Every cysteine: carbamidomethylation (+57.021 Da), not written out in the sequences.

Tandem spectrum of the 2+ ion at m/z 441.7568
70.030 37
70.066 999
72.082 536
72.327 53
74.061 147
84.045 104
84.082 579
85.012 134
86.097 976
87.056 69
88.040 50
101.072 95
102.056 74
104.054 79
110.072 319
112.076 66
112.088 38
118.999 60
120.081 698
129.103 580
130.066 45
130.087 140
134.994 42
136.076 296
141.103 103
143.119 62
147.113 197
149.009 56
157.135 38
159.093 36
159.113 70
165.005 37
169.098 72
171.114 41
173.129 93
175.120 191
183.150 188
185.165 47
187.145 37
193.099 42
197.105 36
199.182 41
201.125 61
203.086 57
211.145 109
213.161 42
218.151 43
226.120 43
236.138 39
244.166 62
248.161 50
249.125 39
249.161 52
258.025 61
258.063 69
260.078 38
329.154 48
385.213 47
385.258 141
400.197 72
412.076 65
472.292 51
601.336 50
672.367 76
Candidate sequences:
* LPATDPIR: firm
Mods: none | Molecular formula: C39H67N11O12 | Precursor mass error: +2.2 ppm | Bond coverage: 5 of 7 | Protein: DUF1611 domain-containing protein (KsCSTR_41130, Q1Q7G7) | Species: Kuenenia stuttgartiensis | Residues the ladder does not order: T4-D5, P6-I7
Ion assignments:
70.030 37 ?
70.066 999 imm P
72.082 536 ?
72.327 53 ?
74.061 147 imm T
84.045 104 ?
84.082 579 ?
85.012 134 ?
86.097 976 imm L/I
87.056 69 ?
88.040 50 imm D
101.072 95 ?
102.056 74 ?
104.054 79 ?
110.072 319 ?
112.076 66 ?
112.088 38 imm R-17
118.999 60 ?
120.081 698 ?
129.103 580 ?
130.066 45 ?
130.087 140 ?
134.994 42 ?
136.076 296 ?
141.103 103 ?
143.119 62 ?
147.113 197 ?
149.009 56 ?
157.135 38 ?
159.093 36 ?
159.113 70 ?
165.005 37 ?
169.098 72 ?
171.114 41 ?
173.129 93 ?
175.120 191 y1
183.150 188 a2
185.165 47 ?
187.145 37 ?
193.099 42 ?
197.105 36 ?
199.182 41 ?
201.125 61 ?
203.086 57 ?
211.145 109 b2
213.161 42 ?
218.151 43 ?
226.120 43 ?
236.138 39 ?
244.166 62 ?
248.161 50 ?
249.125 39 ?
249.161 52 ?
258.025 61 ?
258.063 69 ?
260.078 38 ?
329.154 48 ?
385.213 47 y7(2+)
385.258 141 y3
400.197 72 ?
412.076 65 ?
472.292 51 ?
601.336 50 y5
672.367 76 y6

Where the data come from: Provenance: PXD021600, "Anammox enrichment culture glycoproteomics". Organisms in this study: Candidatus Kuenenia stuttgartensis and Candidatus Brocadia sapporoensis. The sample: material: enrichment culture biomass. Digestion of the proteins employed trypsin. Instrument = Q Exactive; fragmentation = HCD.